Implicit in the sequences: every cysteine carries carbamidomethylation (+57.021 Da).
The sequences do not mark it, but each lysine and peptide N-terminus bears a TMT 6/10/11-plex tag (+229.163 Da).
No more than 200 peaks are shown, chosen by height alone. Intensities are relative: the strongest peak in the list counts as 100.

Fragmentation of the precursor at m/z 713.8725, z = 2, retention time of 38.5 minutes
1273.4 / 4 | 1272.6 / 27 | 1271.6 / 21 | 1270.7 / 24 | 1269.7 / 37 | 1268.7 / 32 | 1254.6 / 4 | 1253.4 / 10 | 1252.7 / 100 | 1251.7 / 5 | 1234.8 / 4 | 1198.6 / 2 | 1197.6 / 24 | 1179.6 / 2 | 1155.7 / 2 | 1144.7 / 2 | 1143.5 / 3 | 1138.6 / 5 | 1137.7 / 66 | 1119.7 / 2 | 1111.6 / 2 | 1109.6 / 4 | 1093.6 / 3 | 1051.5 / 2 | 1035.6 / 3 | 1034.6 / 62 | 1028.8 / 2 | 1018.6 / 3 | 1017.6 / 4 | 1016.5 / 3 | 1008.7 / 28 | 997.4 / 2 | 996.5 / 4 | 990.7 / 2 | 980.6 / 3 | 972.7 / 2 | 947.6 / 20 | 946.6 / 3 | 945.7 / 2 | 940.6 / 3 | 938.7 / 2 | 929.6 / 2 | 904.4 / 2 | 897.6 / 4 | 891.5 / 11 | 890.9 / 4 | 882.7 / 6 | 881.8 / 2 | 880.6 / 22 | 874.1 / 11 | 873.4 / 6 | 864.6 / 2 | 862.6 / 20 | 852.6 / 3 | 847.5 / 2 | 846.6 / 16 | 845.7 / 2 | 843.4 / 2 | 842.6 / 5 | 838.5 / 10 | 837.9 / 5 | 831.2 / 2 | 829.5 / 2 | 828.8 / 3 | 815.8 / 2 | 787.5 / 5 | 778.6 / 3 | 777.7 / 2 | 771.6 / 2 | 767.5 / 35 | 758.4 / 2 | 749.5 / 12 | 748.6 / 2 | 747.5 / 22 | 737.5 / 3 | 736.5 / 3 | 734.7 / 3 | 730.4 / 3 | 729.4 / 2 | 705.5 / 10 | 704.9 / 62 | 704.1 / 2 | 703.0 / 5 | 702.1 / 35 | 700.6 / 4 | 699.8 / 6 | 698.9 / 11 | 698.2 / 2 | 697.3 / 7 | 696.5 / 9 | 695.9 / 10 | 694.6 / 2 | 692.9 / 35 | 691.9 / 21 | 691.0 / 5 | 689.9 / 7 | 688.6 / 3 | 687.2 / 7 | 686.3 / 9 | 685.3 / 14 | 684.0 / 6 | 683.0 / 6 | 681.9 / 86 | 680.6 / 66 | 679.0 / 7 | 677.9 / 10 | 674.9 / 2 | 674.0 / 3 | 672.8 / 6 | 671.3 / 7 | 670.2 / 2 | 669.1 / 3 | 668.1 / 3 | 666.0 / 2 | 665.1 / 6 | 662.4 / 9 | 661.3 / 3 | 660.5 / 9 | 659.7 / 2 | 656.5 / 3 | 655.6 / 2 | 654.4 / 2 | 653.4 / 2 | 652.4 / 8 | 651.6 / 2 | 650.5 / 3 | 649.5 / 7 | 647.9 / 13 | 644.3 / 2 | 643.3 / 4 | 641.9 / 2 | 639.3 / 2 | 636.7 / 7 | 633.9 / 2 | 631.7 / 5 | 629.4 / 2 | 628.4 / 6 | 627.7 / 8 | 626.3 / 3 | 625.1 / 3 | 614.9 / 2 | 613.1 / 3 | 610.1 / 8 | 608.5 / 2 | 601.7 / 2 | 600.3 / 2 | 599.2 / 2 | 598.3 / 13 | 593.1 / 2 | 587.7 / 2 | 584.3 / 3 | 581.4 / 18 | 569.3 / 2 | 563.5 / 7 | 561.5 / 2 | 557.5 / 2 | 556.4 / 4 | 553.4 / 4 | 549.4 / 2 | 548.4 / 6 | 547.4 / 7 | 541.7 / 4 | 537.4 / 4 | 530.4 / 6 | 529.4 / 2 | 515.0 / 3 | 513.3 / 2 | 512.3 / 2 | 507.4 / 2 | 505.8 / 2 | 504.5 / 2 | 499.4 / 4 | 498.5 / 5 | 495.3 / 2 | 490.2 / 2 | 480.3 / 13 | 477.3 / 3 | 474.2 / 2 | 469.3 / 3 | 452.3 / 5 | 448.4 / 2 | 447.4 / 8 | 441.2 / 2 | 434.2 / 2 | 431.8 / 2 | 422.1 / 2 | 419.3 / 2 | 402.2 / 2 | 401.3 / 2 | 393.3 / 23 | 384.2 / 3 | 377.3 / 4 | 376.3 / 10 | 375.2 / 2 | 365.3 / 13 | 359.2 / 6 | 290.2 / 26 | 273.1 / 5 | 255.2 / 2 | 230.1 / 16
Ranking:
  YSTVSLQEDR	0.99
Chemical formula: C58[13C]4H100N15[15N]O22 | Explained intensity: 42% | Bonds covered: 9 of 9 | Source protein: Hyccin 2 (HYCC2, Q8IXS8) | Protein positions: 487-496 | Order not fixed by the main ion series: none
Ion assignments:
- y2, 290.2
- a1 or y6-H2O 2+, 365.3
- b1, 393.3
- b2, 480.3
- y4, 547.4
- a3, 553.4
- b3, 581.4
- y5, 660.5
- y5 isotope, 661.3
- b4-H2O, 662.4
- b4, 680.6
- p-H2O 2+, 704.9
- y6-NH3, 730.4
- y6, 747.5
- y6 isotope, 748.6
- b5-H2O, 749.5
- b5, 767.5
- y7-NH3, 829.5
- y7, 846.6
- y7 isotope, 847.5
- b6-H2O, 862.6
- b6, 880.6
- b6 isotope, 881.8
- y8-H2O, 929.6
- y8, 947.6
- b7-H2O, 990.7
- b7, 1008.7
- y9-H2O, 1016.5
- y9-NH3, 1017.6
- y9-NH3 isotope, 1018.6
- y9, 1034.6
- y9 isotope, 1035.6
- b8, 1137.7
- b8 isotope, 1138.6
- b9-H2O, 1234.8
- b9, 1252.7

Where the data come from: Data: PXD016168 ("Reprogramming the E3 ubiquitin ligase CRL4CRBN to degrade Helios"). Source species: Homo sapiens. Proteins were subjected to digestion with trypsin. The spectra come from Orbitrap Fusion Lumos, and fragmentation was by CID. MS2 resolution: low (0.5 m/z tolerance).